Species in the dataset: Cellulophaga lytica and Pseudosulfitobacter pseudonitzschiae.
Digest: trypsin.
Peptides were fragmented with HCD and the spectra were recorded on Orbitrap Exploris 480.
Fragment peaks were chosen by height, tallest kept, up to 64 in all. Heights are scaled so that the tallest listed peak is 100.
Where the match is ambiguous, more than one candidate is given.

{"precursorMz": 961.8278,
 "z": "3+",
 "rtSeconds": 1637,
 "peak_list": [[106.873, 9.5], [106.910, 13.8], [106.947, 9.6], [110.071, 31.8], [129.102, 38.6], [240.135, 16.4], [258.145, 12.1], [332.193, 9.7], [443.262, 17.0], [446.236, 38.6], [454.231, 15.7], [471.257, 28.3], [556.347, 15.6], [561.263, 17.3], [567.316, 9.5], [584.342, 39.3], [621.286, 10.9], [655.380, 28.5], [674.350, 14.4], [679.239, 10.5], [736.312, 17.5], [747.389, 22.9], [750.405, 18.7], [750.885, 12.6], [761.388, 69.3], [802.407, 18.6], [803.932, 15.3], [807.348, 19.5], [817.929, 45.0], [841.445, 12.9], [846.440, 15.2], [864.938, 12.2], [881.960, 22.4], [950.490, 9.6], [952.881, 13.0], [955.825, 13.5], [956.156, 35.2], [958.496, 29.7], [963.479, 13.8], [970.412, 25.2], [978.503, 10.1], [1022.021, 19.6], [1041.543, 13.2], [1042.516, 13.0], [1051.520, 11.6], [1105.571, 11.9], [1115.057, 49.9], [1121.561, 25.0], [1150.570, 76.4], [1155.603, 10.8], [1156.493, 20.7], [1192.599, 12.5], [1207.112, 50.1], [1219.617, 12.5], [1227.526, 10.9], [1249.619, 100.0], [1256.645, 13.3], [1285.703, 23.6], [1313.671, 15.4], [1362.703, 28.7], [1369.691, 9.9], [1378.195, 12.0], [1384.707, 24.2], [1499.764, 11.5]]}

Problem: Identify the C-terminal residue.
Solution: Lysine, written K.

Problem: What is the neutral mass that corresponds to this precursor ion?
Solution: 2882.462 Da, the result of (m/z minus 1.00728) times 3.

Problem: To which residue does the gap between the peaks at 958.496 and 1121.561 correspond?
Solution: The residue mass of tyrosine (Y) is 163.063, which matches the gap of 163.065.

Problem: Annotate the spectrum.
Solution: 110.071 (Imm-H) | 129.102 (y1-H2O) | 240.135 (b2-H2O) | 258.145 (b2) | 332.193 (y3) | 443.262 (a4) | 446.236 (y4) | 454.231 (b4-NH3) | 471.257 (b4) | 556.347 (a5) | 561.263 (y5) | 567.316 (b5-NH3) | 584.342 (b5) | 655.380 (b6) | 674.350 (y6) | 761.388 (b15^2+) | 802.407 (y7) | 817.929 (b16^2+) | 841.445 (b8) | 846.440 (b17^2+) | 864.938 (y16^2+) | 881.960 (b18^2+) | 955.825 (precursor-H2O^3+) | 956.156 (precursor-NH3^3+) | 958.496 (y9) | 978.503 (y19^2+) | 1022.021 (y20^2+) | 1041.543 (b21^2+) | 1042.516 (b11) | 1105.571 (b22^2+) | 1115.057 (y22^2+) | 1121.561 (y10) | 1150.570 (y23^2+) | 1155.603 (b12) | 1192.599 (y11) | 1207.112 (y24^2+) | 1219.617 (b24^2+) | 1249.619 (y12) | 1256.645 (b13) | 1313.671 (y26^2+) | 1362.703 (y13) | 1378.195 (y27^2+) | 1384.707 (b14) | 1499.764 (y14)

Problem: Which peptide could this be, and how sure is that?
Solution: KENVIAGESGGITQHIGAYGVQLDNGQK (0.99)

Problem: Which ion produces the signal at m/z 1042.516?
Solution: You are looking at b11 at m/z 1042.516, which corresponds to the first 11 residues (KENVIAGESGG), charge 1+.

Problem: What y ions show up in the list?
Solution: y3, y4, y5, y6, y7, y9, y10, y11, y12, y13, y14, y16, y19, y20, y22, y23, y24, y26 and y27.

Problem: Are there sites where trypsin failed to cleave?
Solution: missed=1; after K1.

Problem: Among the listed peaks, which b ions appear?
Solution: b2, b4, b5, b6, b8, b11, b12, b13, b14, b15, b16, b17, b18, b21, b22 and b24.